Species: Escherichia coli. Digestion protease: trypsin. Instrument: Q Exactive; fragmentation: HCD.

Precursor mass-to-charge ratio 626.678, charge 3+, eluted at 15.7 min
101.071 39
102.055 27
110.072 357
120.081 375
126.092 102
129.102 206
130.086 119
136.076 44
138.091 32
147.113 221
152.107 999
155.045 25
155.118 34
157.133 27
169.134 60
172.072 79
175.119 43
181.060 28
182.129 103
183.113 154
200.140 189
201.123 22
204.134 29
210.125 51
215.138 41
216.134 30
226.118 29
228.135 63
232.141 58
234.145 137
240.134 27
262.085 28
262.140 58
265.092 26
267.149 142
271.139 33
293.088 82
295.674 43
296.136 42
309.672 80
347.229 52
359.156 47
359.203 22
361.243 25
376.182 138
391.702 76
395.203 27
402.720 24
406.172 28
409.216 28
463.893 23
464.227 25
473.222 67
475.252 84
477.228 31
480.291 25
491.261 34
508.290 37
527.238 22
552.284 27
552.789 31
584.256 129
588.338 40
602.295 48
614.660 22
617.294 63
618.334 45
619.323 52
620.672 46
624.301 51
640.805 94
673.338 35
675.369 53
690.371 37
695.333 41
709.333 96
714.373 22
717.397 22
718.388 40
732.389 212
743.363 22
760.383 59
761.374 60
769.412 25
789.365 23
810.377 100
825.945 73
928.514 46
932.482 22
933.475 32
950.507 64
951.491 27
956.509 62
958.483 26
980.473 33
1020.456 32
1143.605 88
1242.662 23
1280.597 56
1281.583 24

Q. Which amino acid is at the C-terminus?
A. K, lysine.

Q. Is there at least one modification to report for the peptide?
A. Yes, modified as follows: crotonylation on K10.

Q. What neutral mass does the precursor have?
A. 1877.012 Da, where the mass equals 3 times (m/z − 1.00728).

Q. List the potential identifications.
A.
#1 QVLGTHVSQK[Crotonyl]GSLVNDK	0.90

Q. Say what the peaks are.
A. 101.07 a1; 110.07 immonium H; 129.10 y1-H2O; 130.09 y1-NH3; 147.11 y1; 200.14 a2; 210.13 b2-H2O; 228.14 b2; 262.14 y2; 296.14 internal-GTH; 309.67 b6-H2O++; 359.16 y3-NH3; 359.20 b7-H2O++; 376.18 y3; 395.20 internal-GTHV; 402.72 b8-H2O++; 475.25 y4; 588.34 y5; 618.33 b6-H2O; 619.32 b6-NH3; 620.67 p-H2O+++; 675.37 y6; 690.37 y12++; 714.37 y7-H2O; 718.39 b7-NH3; 732.39 y7; 825.95 y15++; 928.51 y8; 933.48 b9-NH3; 950.51 b9; 1143.61 y10; 1242.66 y11

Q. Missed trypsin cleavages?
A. No, none.

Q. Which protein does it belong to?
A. Alanine--tRNA ligase (alaS, Q8X3W8), residues 576 to 592.

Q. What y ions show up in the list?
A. y1, y2, y3, y4, y5, y6, y7, y8, y10, y11, y12 and y15.